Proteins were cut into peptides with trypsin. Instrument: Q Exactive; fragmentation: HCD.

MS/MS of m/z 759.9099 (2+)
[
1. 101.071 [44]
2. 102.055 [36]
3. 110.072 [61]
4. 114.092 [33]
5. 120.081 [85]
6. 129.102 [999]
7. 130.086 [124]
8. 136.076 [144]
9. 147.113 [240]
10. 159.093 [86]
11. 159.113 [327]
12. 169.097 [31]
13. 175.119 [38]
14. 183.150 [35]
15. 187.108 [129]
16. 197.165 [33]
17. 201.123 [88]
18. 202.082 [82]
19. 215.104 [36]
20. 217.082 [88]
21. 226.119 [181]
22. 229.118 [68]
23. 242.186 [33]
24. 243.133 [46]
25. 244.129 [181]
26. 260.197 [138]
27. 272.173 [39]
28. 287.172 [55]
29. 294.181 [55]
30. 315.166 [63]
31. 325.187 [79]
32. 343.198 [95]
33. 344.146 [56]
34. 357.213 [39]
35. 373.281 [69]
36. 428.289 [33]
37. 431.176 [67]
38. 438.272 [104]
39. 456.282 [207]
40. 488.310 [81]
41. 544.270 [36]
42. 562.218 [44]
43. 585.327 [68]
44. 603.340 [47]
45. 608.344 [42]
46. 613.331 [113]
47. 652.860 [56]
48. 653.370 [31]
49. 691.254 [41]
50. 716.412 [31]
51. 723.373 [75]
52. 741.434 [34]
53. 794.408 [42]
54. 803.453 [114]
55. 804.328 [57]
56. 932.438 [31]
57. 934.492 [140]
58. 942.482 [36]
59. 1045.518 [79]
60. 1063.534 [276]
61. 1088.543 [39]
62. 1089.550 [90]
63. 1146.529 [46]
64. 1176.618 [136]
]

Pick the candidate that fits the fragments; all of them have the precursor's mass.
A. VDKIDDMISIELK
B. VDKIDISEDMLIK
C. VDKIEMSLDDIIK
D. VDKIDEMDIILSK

Option C, VDKIEMSLDDIIK. Count the b and y ions that match: 8 for A, 10 for B, 15 for C and 7 for D.

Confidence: 99%
Labelled peaks:
147.113 → y1
260.197 → y2
373.281 → y3
488.310 → y4
603.340 → y5
803.453 → y7
934.492 → y8
1063.534 → y9
1176.618 → y10
652.860 → y11^2
215.104 → b2
343.198 → b3
456.282 → b4
585.327 → b5
1146.529 → b10
129.102 → y1-H2O
130.086 → y1-NH3
242.186 → y2-H2O
1045.518 → y9-H2O
325.187 → b3-H2O
438.272 → b4-H2O
187.108 → a2
428.289 → a4
344.146 → internal-LDD
357.213 → internal-DKI
431.176 → internal-SLDD
102.055 → E immonium